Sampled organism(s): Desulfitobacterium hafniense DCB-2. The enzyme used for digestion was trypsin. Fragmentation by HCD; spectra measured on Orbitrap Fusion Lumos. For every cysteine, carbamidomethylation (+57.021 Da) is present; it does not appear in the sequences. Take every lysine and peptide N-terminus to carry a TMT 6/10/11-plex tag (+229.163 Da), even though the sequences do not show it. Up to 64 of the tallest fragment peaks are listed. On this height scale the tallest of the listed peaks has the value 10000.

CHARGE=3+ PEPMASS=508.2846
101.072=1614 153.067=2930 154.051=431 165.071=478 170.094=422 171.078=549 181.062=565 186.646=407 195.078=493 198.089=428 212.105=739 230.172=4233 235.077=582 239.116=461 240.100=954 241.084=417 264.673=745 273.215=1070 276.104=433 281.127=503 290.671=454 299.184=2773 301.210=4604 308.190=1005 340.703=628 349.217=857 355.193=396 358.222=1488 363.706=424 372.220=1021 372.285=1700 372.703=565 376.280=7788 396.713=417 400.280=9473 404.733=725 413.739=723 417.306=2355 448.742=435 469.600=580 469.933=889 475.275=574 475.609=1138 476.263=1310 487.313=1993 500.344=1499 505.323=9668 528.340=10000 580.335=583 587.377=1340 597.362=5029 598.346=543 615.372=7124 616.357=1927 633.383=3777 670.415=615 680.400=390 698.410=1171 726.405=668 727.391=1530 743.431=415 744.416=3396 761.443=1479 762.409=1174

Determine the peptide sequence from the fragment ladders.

Taking the precursor at m/z 508.2846 with its charge of 3+, we get a neutral mass of 1521.832 Da.

The y series goes from the C-terminus, and its starting value is water plus a proton (19.018):
y1 376.280: +357.262 = K(+229.16)
y2 505.323: +129.043 = E
y3 633.383: +128.060 = Q
y4 761.443: +128.060 = Q
Step from the final y ion to the whole peptide (MH+): 761.40 = an unread stretch

Series: b; read from: N-terminus; start: a proton (1.007):
b1 301.210: +300.203 = A with the terminal +229.16
b2 400.280: +99.070 = V
b3 528.340: +128.060 = Q
b4 615.372: +87.032 = S
b5 762.409: +147.037 = M(+15.99)

AVQSM[+15.9949]QQEK matches; calculated mass 1521.823 Da.

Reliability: 99%
Ions assigned: 101.07 -> imm(Q), 230.17 -> whole tag, 235.08 -> int SM[+15.9949], 273.22 -> a1, 276.10 -> int M[+15.9949]Q, 301.21 -> b1, 308.19 -> y3-H2O++, 372.22 -> y4-H2O++, 372.29 -> a2, 376.28 -> y1, 400.28 -> b2, 487.31 -> y2-H2O, 500.34 -> a3, 505.32 -> y2, 528.34 -> b3, 587.38 -> a4, 597.36 -> b4-H2O, 598.35 -> b4-NH3, 615.37 -> b4, 616.36 -> y3-NH3, 633.38 -> y3, 698.41 -> b5-CH4SO, 743.43 -> y4-H2O, 744.42 -> y4-NH3, 761.44 -> y4, 762.41 -> b5